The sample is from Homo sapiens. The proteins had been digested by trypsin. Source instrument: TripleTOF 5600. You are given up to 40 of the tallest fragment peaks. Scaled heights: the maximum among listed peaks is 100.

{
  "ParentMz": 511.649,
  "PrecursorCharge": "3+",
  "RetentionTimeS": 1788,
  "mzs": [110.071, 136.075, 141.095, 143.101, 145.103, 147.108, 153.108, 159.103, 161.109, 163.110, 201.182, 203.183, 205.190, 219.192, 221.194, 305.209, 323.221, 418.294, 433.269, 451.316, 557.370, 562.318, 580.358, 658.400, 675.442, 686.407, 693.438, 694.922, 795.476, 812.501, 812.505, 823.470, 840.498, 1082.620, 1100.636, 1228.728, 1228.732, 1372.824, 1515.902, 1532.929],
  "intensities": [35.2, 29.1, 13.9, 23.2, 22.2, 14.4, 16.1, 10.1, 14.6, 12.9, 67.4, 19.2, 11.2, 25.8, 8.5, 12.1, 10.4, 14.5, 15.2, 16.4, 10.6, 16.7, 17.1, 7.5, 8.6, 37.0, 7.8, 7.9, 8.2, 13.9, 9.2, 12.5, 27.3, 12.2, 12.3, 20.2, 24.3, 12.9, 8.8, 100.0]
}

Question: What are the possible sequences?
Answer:
* (+304.21)-IREHLEK(+304.21)	0.95

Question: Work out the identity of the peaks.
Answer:
451.316  y1
580.358  y2
693.438  y3
418.294  b1
840.498  b4
1082.620  b6
557.370  b2-NH3
686.407  b3-NH3
823.470  b4-NH3
675.442  a3
812.501  a4
1532.929  parent
110.071  immonium H
305.209  cleaved tag

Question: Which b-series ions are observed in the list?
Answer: b1, b4 and b6.

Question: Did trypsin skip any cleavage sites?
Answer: Number missed: 1, directly after R2.

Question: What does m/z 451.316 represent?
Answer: At m/z 451.316: y1, corresponding to the last residue (K), charge 1+.

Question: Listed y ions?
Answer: y1, y2 and y3.